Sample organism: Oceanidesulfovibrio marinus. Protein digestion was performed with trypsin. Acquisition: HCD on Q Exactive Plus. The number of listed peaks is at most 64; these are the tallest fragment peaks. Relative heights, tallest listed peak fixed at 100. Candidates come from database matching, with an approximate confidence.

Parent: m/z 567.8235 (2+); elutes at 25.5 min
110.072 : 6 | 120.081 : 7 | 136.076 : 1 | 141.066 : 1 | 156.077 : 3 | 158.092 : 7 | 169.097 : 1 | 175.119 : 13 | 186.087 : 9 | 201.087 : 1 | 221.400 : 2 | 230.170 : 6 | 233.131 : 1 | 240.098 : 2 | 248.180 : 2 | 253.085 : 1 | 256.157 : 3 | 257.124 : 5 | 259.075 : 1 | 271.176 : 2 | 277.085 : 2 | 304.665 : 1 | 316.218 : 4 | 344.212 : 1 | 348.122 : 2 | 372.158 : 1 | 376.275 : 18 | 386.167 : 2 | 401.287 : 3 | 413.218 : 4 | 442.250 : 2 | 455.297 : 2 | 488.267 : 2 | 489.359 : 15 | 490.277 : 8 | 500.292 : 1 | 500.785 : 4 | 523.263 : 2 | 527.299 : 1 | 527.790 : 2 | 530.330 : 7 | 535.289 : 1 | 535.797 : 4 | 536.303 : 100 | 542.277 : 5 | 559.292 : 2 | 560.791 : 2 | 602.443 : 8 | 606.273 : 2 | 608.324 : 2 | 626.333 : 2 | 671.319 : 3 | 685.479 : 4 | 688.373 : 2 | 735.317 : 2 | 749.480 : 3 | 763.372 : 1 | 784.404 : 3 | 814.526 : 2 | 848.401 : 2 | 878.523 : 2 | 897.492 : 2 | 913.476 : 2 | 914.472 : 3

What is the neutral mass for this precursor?
Mass (neutral) 1133.632 Da, computed as (m/z − 1.00728) × 2.

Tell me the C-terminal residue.
K, lysine.

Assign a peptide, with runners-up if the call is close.
NAAEM(ox)LLK(tmt)
Est. probability: 99%

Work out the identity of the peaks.
376.28 y(1)+, 489.36 y(2)+, 602.44 y(3)+, 749.48 y(4)+, 878.52 y(5)+, 186.09 b(2)+, 257.12 b(3)+, 386.17 b(4)+, 685.48 y(4)-CH4SO+, 814.53 y(5)-CH4SO+, 240.10 b(3)-NH3+, 158.09 a(2)+, 348.12 int. AEM(ox), 230.17 cleaved tag